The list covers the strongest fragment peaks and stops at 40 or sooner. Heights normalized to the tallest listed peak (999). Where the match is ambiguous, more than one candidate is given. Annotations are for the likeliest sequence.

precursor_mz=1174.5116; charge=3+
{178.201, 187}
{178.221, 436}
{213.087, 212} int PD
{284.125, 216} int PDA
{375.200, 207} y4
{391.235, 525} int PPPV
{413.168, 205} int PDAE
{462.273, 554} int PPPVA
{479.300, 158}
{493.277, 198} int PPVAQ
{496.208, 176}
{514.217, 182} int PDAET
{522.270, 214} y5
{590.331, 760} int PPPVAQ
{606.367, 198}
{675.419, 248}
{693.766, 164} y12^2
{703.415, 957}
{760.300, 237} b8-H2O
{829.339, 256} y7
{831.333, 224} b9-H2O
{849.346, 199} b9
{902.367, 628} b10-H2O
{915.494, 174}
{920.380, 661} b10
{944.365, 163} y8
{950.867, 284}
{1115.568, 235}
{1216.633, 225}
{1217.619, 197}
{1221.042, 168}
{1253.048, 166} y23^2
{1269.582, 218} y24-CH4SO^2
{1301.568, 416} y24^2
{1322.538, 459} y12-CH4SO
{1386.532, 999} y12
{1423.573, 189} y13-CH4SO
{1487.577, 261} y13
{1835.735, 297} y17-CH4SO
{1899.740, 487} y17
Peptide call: C[Carbamidomethyl]SGTEGSVAAPPPVAQLPDAETPSEEDC[Carbamidomethyl]M[Oxidation]FGNGK
Confidence in the match: strong, 90%
PTMs: carbamidomethylation on C1, carbamidomethylation on C28 and oxidation on M29
Theoretical neutral mass: 3520.5069 Da
Precursor mass error: +1.7 ppm
Matched intensity: 72%
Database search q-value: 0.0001
Protein: Plasminogen (PLG, P12545)
Protein positions: 454-487
Order not fixed by the main ion series: C1-A9, P12-L17, P18-E21, P23-E26, C28-M29, G31-K34

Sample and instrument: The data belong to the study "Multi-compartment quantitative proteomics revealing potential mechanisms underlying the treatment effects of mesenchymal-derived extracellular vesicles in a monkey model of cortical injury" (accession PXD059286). The material is from Macaca mulatta. Aged female rhesus monkeys received a cortical injury to the hand area of primary motor cortex and were given intravenous vehicle (PBS) or mesenchymal stromal cell-derived extracellular vesicles; brain tissue, CSF and plasma proteomes were profiled over time. These runs are depleted plasma collected 14 days after injury, before the second infusion, from six monkeys. The sample: material: depleted plasma; health: cortical injury of primary motor cortex; time: 14 days after injury (before second infusion). Cleavage enzyme: trypsin. Spectra were acquired by HCD fragmentation; the instrument was Orbitrap Fusion Lumos.